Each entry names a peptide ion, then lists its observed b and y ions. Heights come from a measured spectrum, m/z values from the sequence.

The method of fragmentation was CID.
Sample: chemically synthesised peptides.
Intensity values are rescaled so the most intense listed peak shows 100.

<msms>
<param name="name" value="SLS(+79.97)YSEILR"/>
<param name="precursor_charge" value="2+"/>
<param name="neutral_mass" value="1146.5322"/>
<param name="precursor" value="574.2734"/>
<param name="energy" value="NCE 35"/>
<mz>175.119 201.123 288.203 368.122 390.716 401.287 474.215 530.330 531.185 617.362 618.217 747.260 780.425 860.344 947.423 973.428</mz>
<intensity>9 33 24 12 1 23 7 37 18 56 19 5 32 4 100 5</intensity>
<annotation>"y1" "b2" "y2" "b3" "y6 2+" "y3" "y7 2+" "y4" "b4" "y5" "b5" "b6" "y6" "b7" "y7" "b8"</annotation>
</msms>

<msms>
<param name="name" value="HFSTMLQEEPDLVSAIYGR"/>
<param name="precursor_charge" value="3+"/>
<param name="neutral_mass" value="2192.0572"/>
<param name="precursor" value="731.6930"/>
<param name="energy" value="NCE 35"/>
<mz>232.140 290.166 359.173 372.167 383.216 395.204 423.202 439.758 473.214 487.724 508.288 545.798 552.245 579.325 600.771 604.255 610.320 658.285 666.357 674.841 714.827 717.339 764.361 765.425 795.412 807.877 843.396 845.397 860.932 878.509 899.938 911.456 954.972 974.440 981.469 993.536 1009.980 1028.506 1090.589 1103.483 1200.535 1219.632 1315.562 1348.674</mz>
<intensity>6 2 2 2 4 22 6 4 6 10 28 48 12 22 22 12 22 8 100 20 94 24 46 32 6 12 26 16 6 6 30 4 6 12 28 2 4 6 26 22 4 6 4 2</intensity>
<annotation>"y2" "y5 2+" "b6 2+" "b3" "y7 2+" "y3" "b7 2+" "y8 2+" "b4" "b8 2+" "y4" "y10 2+" "b9 2+" "y5" "b10 2+" "b5" "y11 2+" "b11 2+" "y6" "y12 2+" "b12 2+" "b6" "b13 2+" "y7" "y14 2+" "b14 2+" "b15 2+" "b7" "y15 2+" "y8" "b16 2+" "y16 2+" "y17 2+" "b8" "b17 2+" "y9" "b18 2+" "y18 2+" "y10" "b9" "b10" "y11" "b11" "y12"</annotation>
</msms>

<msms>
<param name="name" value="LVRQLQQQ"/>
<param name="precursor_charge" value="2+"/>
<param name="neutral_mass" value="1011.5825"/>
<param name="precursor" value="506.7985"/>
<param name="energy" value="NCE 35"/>
<mz>147.076 213.160 275.135 369.261 400.722 403.194 433.764 450.257 497.319 516.278 610.404 644.336 738.462 800.437 866.521</mz>
<intensity>4 5 14 15 2 10 12 17 100 1 27 7 47 16 29</intensity>
<annotation>"y1" "b2" "y2" "b3" "y6 2+" "y3" "b7 2+" "y7 2+" "b4" "y4" "b5" "y5" "b6" "y6" "b7"</annotation>
</msms>

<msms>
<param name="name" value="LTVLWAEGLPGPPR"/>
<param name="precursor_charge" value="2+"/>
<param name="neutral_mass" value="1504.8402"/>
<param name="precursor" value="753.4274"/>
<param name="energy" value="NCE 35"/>
<mz>369.224 426.246 427.292 523.299 596.827 613.371 636.383 646.362 684.408 693.404 696.885 813.451 822.447 870.472 893.484 983.556 1079.563 1080.609 1137.630 1192.647</mz>
<intensity>2 3 2 100 2 3 7 2 3 13 1 3 8 5 13 43 10 4 3 2</intensity>
<annotation>"y3" "y4" "b4" "y5" "y11 2+" "b5" "y6" "y12 2+" "b6" "y7" "y13 2+" "b7" "y8" "b8" "y9" "b9" "y10" "b10" "b11" "y11"</annotation>
</msms>

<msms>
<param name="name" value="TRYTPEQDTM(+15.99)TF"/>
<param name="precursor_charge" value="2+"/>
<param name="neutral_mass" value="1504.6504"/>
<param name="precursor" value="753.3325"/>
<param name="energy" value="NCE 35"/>
<mz>258.156 267.134 414.169 421.219 515.217 522.267 546.751 619.320 620.269 630.244 670.793 748.362 876.421 887.345 984.398 991.448 1085.446 1092.496 1239.531 1248.509</mz>
<intensity>5 12 6 5 6 100 3 2 19 11 69 2 36 1 79 23 4 20 33 7</intensity>
<annotation>"b2" "y2" "y3" "b3" "y4" "b4" "b9 2+" "b5" "b10 2+" "y5" "b11 2+" "b6" "b7" "y7" "y8" "b8" "y9" "b9" "b10" "y10"</annotation>
</msms>

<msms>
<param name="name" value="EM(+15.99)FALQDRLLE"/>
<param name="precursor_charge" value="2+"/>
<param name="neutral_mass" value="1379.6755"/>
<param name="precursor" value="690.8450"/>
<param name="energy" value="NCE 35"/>
<mz>261.145 277.085 374.229 424.154 443.753 479.272 495.191 504.234 530.330 552.806 560.776 608.275 617.318 626.324 645.357 736.333 773.415 851.360 886.499 957.536 1007.461 1104.605 1120.546 1233.630</mz>
<intensity>28 8 5 11 5 5 4 5 7 31 51 28 100 16 8 1 3 3 5 31 5 12 93 16</intensity>
<annotation>"y2" "b2" "y3" "b3" "y7 2+" "y8 2+" "b4" "b8 2+" "y4" "y9 2+" "b9 2+" "b5" "b10 2+" "y10 2+" "y5" "b6" "y6" "b7" "y7" "y8" "b8" "y9" "b9" "b10"</annotation>
</msms>

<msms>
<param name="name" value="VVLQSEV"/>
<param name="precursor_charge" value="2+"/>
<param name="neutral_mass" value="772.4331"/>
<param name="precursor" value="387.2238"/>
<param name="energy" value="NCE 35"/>
<mz>118.086 199.144 247.129 334.161 440.287 527.319 575.304 656.361</mz>
<intensity>14 3 8 27 42 19 2 100</intensity>
<annotation>"y1" "b2" "y2" "y3" "b4" "b5" "y5" "b6"</annotation>
</msms>

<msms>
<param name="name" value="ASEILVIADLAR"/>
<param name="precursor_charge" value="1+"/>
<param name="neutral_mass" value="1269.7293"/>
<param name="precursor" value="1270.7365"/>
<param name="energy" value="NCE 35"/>
<mz>359.240 401.203 474.267 514.287 545.304 613.356 658.388 726.440 757.457 797.477 870.541 912.504 983.625 1025.588 1096.625 1112.667 1199.699</mz>
<intensity>25 6 11 12 7 20 8 20 12 9 9 24 100 11 7 19 20</intensity>
<annotation>"y3" "b4" "y4" "b5" "y5" "b6" "y6" "b7" "y7" "b8" "y8" "b9" "y9" "b10" "b11" "y10" "y11"</annotation>
</msms>

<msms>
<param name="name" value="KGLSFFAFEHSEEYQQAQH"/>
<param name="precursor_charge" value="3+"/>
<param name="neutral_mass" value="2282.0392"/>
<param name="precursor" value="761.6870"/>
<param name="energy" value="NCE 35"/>
<mz>267.158 284.135 299.208 355.172 386.240 387.680 483.231 516.723 533.308 560.239 582.795 611.290 626.311 628.768 680.377 690.833 693.289 751.414 766.824 774.353 802.342 836.886 875.876 898.482 900.915 903.396 949.411 964.944 992.927 1000.463 1027.525 1032.438 1049.469 1064.492 1077.979 1119.470 1164.584 1251.616 1256.529 1380.658 1385.572 1509.701 1672.764 1800.823</mz>
<intensity>6 3 2 7 2 1 7 2 4 4 40 8 26 25 7 24 5 8 2 20 8 14 14 10 37 21 14 38 23 52 29 18 11 100 87 33 6 1 6 1 2 2 2 1</intensity>
<annotation>"b5 2+" "y2" "b3" "y3" "b4" "y6 2+" "y4" "y8 2+" "b5" "y9 2+" "b10 2+" "y5" "b11 2+" "y10 2+" "b6" "b12 2+" "y11 2+" "b7" "y12 2+" "y6" "y13 2+" "b14 2+" "y14 2+" "b8" "b15 2+" "y7" "y15 2+" "b16 2+" "y16 2+" "b17 2+" "b9" "y8" "y17 2+" "b18 2+" "y18 2+" "y9" "b10" "b11" "y10" "b12" "y11" "b13" "b14" "b15"</annotation>
</msms>